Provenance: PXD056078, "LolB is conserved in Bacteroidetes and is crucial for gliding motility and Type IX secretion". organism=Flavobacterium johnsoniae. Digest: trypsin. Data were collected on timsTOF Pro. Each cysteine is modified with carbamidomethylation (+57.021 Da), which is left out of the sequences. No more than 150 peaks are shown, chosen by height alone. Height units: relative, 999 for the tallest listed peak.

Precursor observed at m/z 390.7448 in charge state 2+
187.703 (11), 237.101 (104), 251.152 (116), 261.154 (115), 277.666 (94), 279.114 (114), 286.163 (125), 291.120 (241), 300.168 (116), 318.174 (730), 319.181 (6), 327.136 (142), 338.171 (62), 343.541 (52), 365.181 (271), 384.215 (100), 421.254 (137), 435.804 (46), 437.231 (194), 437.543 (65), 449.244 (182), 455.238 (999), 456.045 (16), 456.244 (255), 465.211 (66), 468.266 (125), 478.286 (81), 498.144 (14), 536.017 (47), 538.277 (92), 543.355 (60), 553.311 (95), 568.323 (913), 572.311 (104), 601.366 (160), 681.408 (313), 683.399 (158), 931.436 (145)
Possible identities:
1. VLIHGGGK: 90%
Modified residues: none; Elemental formula: C35H61N11O9; Bond coverage: 4 of 7; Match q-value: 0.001; Source protein: Acetylglutamate kinase (argB, A5FEC1); Observed mass: 779.475 Da
Interpreted peaks: internal-IH = 251.152 | y3 = 261.154 | y4-18 = 300.168 | y5 = 455.238 | y5 13C = 456.244 | y6 = 568.323 | y7 = 681.408